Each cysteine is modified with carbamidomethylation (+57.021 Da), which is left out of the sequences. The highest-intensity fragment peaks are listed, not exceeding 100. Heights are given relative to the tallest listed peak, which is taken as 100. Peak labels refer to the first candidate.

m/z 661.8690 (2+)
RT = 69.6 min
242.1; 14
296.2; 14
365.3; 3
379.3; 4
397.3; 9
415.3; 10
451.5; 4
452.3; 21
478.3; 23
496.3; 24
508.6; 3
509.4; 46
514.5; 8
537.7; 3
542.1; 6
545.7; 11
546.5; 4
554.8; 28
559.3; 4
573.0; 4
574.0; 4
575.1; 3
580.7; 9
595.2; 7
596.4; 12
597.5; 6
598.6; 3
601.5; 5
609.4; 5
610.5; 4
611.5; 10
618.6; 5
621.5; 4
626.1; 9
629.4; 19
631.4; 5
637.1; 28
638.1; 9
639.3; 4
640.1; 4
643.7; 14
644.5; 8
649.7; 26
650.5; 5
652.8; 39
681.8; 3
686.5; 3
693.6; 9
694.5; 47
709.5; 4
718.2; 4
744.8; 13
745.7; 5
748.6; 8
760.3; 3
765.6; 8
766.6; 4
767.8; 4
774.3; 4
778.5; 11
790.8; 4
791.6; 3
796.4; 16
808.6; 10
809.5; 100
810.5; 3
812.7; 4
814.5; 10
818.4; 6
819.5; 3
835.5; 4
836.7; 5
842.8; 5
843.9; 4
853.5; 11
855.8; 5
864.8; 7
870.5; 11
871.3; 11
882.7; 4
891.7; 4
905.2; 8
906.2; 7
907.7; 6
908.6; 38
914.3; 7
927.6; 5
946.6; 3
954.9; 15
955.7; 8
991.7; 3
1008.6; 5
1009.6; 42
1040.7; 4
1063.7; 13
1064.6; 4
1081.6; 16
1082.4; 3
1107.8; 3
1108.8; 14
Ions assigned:
mz,ion
242.1,y2
452.3,y4
509.4,y5
694.5,y7
809.5,y8
908.6,y9
1009.6,y10
554.8,y11^2
415.3,b4
514.5,b5
629.4,b6
686.5,b7
814.5,b8
1081.6,b11
296.2,b3-H2O
397.3,b4-H2O
796.4,b8-H2O
853.5,b9-H2O
1063.7,b11-H2O
496.3,b5-H2O or y10-H2O^2
652.8,precursor-H2O^2
810.5,y8 isotope
Top hit: LTVTVDGQGPIGR(+10) [99%]
Modified residues: a heavy SILAC label on R13
Chemical formula: C50[13C]6H97N13[15N]4O19
Theoretical neutral mass: 1321.7229 Da
Precursor error: +0.4 ppm
Matched intensity: 50%
Bond coverage: 9 of 12
Neutral mass: 1321.723 Da

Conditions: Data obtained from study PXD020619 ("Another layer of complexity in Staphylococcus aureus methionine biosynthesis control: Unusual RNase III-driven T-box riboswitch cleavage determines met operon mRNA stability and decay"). Source species: Staphylococcus aureus subsp. aureus str. Newman. Digestion enzyme: trypsin. Which fragmentation method? CID. Fragments were measured at unit resolution, so match them within 0.5 m/z.